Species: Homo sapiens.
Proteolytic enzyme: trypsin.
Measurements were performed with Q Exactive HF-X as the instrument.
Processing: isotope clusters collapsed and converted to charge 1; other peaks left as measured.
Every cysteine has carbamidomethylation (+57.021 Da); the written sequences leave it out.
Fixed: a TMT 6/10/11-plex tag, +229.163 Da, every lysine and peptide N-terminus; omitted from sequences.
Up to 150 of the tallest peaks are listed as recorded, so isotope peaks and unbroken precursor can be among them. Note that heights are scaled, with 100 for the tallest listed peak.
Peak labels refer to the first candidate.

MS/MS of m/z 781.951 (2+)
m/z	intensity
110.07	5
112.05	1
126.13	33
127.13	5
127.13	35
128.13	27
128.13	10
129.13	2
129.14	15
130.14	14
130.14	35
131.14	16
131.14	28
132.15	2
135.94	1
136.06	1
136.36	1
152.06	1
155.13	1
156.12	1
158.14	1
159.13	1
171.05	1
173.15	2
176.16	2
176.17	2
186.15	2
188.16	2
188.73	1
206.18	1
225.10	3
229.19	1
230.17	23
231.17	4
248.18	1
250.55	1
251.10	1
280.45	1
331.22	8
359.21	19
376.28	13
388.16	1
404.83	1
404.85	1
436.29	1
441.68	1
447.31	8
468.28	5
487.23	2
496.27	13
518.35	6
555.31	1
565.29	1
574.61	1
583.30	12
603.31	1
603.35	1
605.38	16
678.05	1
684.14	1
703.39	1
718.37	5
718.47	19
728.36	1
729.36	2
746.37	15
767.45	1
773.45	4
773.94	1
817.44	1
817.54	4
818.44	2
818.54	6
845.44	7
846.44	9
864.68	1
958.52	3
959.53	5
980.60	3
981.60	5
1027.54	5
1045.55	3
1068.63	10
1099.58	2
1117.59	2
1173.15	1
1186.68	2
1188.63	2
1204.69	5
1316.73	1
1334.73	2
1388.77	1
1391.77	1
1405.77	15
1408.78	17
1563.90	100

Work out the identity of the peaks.
376.28 is y1+ | 447.31 is y2+ | 518.35 is y3+ | 605.38 is y4+ | 718.47 is y5+ | 817.54 is y6+ | 980.60 is y7+ | 1204.69 is y9+ | 359.21 is b1+ | 496.27 is b2+ | 583.30 is b3+ | 746.37 is b4+ | 845.44 is b5+ | 958.52 is b6+ | 1045.55 is b7+ | 1186.68 is y9-H2O+ | 565.29 is b3-H2O+ | 728.36 is b4-H2O+ | 1027.54 is b7-H2O+ | 331.22 is a1+ | 468.28 is a2+ | 555.31 is a3+ | 718.37 is a4+ | 817.44 is a5+ | 225.10 is int HS | 251.10 is int SY | 388.16 is int HSY | 487.23 is int HSYV | 110.07 is immonium H | 230.17 is cleaved tag | 126.13 is reporter | 127.13 is reporter | 127.13 is reporter | 128.13 is reporter | 128.13 is reporter | 129.13 is reporter | 129.14 is reporter | 130.14 is reporter | 130.14 is reporter | 131.14 is reporter | 131.14 is reporter | 132.15 is reporter iso1 | 231.17 is cleaved tag iso1

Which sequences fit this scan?
EHSYVLSAAK
Reliability: very strong

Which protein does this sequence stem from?
Zinc finger protein 185 (ZNF185, O15231), residues 192 to 201.

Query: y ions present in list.
y1, y2, y3, y4, y5, y6, y7 and y9.

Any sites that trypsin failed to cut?
Count: 0.